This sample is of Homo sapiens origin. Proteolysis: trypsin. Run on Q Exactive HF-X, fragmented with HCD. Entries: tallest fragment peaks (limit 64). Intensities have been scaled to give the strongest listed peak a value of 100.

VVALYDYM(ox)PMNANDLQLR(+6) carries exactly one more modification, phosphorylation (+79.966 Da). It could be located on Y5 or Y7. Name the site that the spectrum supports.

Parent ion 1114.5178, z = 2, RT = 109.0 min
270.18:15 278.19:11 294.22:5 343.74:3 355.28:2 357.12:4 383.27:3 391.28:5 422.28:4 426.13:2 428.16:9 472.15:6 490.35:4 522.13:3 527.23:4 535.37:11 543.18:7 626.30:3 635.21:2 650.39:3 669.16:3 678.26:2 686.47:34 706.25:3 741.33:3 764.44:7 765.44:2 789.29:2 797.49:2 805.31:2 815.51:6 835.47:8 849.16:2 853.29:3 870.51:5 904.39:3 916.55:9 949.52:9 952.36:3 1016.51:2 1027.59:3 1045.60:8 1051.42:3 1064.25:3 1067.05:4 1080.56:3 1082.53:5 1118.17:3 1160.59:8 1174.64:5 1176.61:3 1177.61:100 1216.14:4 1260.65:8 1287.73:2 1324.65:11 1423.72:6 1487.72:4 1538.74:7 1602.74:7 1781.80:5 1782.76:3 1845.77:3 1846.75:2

Checked against b5 at 626.30, y12 at 1487.72 and y13 at 1602.74: Y5 fits, no fit for Y7. It sits on Y5: VVALY(ph)DYM(ox)PMNANDLQLR(+6).

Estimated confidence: 0.99
Fragment assignments: 294.22 -> y2; 422.28 -> y3; 535.37 -> y4; 650.39 -> y5; 764.44 -> y6; 835.47 -> y7; 949.52 -> y8; 1080.56 -> y9; 1177.61 -> y10; 1324.65 -> y11; 1487.72 -> y12; 1602.74 -> y13; 1845.77 -> y14; 270.18 -> b3; 383.27 -> b4; 626.30 -> b5; 741.33 -> b6; 904.39 -> b7; 1051.42 -> b8; 1160.59 -> y10-NH3; 1260.65 -> y11-CH4SO; 1423.72 -> y12-CH4SO; 1538.74 -> y13-CH4SO; 1082.53 -> parent-CH4SO++; 357.12 -> int(LY(ph)); 428.16 -> int(ALY(ph)); 472.15 -> int(LY(ph)D); 522.13 -> int(Y(ph)DY); 527.23 -> int(VALY(ph)); 543.18 -> int(ALY(ph)D); 635.21 -> int(LY(ph)DY); 669.16 -> int(Y(ph)DYM(ox))